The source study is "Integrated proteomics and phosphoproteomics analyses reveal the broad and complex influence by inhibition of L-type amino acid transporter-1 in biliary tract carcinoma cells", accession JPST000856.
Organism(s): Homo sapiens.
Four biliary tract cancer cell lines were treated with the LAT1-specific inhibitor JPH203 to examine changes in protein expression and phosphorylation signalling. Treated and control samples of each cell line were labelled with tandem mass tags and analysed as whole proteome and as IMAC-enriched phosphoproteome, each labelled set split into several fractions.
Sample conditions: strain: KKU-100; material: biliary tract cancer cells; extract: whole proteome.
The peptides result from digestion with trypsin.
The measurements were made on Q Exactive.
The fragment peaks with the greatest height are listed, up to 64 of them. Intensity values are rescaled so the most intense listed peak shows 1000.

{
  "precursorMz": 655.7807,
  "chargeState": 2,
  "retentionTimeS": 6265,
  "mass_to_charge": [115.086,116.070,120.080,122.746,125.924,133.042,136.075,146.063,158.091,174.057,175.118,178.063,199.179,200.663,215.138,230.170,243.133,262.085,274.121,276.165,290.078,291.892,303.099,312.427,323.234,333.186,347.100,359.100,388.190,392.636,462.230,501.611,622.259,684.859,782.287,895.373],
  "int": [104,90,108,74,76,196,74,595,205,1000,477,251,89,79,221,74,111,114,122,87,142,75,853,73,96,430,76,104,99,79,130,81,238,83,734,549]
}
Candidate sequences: {"(ac)-MELLC(cam)C(cam)EGTR": 0.99}
Calculated monoisotopic mass: 1309.5465 Da
Precursor mass error: +0.3 ppm
Explained intensity: 80%
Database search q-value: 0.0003
Order taken from the database: none
Identified fragments: 175.118 y1 | 276.165 y2 | 333.186 y3 | 462.230 y4 | 622.259 y5 | 782.287 y6 | 895.373 y7 | 174.057 b1 | 303.099 b2 | 158.091 y1-NH3 | 146.063 a1 | 388.190 a3 | 215.138 int EL-CO | 243.133 int EL | 262.085 int C(cam)E-CO | 274.121 int LC(cam) | 290.078 int C(cam)E | 347.100 int C(cam)EG | 133.042 imm. C(cam)